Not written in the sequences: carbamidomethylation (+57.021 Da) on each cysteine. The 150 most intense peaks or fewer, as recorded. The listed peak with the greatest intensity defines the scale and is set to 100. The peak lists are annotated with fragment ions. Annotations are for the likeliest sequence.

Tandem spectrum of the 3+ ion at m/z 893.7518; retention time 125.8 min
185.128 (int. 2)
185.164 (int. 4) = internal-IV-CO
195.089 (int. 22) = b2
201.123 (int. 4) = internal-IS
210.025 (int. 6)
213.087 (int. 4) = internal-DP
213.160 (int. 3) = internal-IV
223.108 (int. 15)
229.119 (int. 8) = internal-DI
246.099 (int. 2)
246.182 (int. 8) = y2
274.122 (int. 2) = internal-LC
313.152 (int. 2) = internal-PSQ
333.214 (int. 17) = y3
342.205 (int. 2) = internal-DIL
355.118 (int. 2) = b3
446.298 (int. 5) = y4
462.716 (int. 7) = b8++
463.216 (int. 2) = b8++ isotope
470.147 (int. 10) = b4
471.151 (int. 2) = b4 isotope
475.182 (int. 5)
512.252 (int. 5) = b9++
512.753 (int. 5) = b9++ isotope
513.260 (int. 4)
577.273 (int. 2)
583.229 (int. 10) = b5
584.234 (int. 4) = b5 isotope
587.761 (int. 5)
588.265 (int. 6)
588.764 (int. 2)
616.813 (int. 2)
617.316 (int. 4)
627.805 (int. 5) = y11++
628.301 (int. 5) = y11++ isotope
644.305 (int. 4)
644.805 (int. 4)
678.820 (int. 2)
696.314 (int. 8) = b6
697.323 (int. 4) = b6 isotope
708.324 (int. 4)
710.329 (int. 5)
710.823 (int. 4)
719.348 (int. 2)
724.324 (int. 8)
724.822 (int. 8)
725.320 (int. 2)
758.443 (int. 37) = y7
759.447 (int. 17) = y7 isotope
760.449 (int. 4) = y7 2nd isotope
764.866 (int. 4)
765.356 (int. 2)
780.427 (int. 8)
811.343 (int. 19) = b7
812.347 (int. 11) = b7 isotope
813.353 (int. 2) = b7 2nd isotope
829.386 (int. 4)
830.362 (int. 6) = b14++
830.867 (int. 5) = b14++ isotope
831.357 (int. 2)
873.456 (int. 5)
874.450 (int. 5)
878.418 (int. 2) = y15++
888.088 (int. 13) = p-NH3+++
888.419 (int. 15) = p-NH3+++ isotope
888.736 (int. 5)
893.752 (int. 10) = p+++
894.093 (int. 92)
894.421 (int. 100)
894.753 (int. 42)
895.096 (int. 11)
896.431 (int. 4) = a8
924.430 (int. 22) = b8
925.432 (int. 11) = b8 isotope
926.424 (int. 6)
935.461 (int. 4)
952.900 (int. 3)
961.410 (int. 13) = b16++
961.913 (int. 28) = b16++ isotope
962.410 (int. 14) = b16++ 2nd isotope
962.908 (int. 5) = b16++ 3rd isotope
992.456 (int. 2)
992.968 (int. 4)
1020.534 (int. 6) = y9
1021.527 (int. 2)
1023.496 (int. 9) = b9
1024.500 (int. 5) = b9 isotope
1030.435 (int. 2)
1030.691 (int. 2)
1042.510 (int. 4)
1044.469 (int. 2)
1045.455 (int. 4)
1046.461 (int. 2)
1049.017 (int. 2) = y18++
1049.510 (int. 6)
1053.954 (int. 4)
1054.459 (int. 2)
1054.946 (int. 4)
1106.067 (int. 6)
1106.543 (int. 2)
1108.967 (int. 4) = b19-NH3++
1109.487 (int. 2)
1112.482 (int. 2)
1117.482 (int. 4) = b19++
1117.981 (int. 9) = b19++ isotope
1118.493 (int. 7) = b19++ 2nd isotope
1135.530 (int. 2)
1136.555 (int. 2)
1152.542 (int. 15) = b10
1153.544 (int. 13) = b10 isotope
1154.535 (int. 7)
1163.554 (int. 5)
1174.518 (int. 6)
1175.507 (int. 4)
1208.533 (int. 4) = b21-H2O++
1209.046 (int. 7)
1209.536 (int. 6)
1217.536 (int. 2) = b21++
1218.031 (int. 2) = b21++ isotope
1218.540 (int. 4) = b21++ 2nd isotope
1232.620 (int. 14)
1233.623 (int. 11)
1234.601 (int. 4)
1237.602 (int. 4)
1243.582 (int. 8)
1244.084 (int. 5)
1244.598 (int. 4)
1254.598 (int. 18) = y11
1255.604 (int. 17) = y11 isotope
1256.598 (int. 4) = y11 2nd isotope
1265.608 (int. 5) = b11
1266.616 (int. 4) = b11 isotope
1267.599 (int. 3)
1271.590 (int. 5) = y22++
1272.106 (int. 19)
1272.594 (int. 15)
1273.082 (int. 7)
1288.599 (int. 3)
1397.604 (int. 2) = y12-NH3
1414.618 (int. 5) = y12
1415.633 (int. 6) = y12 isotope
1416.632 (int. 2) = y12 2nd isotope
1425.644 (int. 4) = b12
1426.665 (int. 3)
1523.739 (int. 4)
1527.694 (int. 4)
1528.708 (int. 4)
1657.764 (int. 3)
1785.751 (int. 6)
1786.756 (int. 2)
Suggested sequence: HGCDILDIVELCPDFDPSQISVK + a sodium ion in place of a proton (+21.982 Da) (site open)
Certainty: fairly confident
Not ruled out: none

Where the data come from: The enzyme used for digestion was trypsin. Acquired on Q Exactive.